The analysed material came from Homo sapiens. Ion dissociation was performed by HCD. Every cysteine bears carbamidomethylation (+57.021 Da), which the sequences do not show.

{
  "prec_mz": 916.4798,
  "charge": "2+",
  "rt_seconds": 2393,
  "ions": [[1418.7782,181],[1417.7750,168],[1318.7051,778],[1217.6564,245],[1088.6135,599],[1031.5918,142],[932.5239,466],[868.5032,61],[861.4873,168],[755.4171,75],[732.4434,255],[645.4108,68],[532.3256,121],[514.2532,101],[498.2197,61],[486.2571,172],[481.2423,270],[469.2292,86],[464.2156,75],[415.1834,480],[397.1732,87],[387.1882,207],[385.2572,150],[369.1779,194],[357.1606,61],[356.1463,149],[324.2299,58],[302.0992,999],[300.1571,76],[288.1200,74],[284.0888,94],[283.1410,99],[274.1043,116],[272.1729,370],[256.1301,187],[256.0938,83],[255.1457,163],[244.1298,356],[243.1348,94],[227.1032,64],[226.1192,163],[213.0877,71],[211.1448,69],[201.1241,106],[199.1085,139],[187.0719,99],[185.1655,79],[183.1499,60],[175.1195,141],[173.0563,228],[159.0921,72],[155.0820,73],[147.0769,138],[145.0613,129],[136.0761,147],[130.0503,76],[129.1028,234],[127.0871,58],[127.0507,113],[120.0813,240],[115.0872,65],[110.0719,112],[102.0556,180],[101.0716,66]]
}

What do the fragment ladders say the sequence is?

The precursor appears at m/z 916.4798 with charge 2+; its neutral mass is 1830.945 Da.

Take water plus a proton (19.018) as the start and read the y series from the C-terminus:
y1 175.1195: +156.1017 = R
y2 272.1729: +97.0534 = P
y3 385.2572: +113.0843 = L/I
y4 532.3256: +147.0684 = F
y5 645.4108: +113.0852 = L/I
y6 732.4434: +87.0326 = S
y7 861.4873: +129.0439 = E
y8 932.5239: +71.0366 = A
y9 1031.5918: +99.0679 = V
y10 1088.6135: +57.0217 = G
y11 1217.6564: +129.0429 = E
y12 1318.7051: +101.0487 = T
y13 1417.7750: +99.0699 = V
Last y ion to MH+: 414.18 = an unresolved gap

b series, N-terminal end first, starting from the mass of a proton (1.007):
b2 173.0563: +172.0490 = a gap (could be D + G, in either order)
b3 302.0992: +129.0429 = E
b4 415.1834: +113.0842 = L/I
b5 514.2532: +99.0698 = V

Sequence with mass gaps: {172.0490}ELVTEGVAESLFLPR. L is written for L/I.

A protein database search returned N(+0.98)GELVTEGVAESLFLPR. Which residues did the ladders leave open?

- N(+0.98)G: calculated 172.048, observed 172.0490
Total: 1830.936 Da calculated, 1830.945 Da from the precursor.

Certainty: 0.99
Fragment annotation: b3 at 302.0992; y12 at 1318.7051; y10 at 1088.6135; b4 at 415.1834; y8 at 932.5239; y2 at 272.1729; y6 at 732.4434; y11 at 1217.6564; imm. F at 120.0813; b2 at 173.0563; a4 at 387.1882; y13 M+1 at 1418.7782; imm. E at 102.0556; a5 at 486.2571; y13 at 1417.7750; y7 at 861.4873; y2-NH3 at 255.1457; y3 at 385.2572; y9 at 1031.5918; y1 at 175.1195; a2 at 145.0613; y4 at 532.3256; a3 at 274.1043; int VT at 201.1241; b5 at 514.2532; int GE at 187.0719; int EL at 243.1348; b3-H2O at 284.0888; b4-H2O at 397.1732; int GEL at 300.1571; int TEG at 288.1200; int LP at 211.1448; y5 at 645.4108; int LP-CO at 183.1499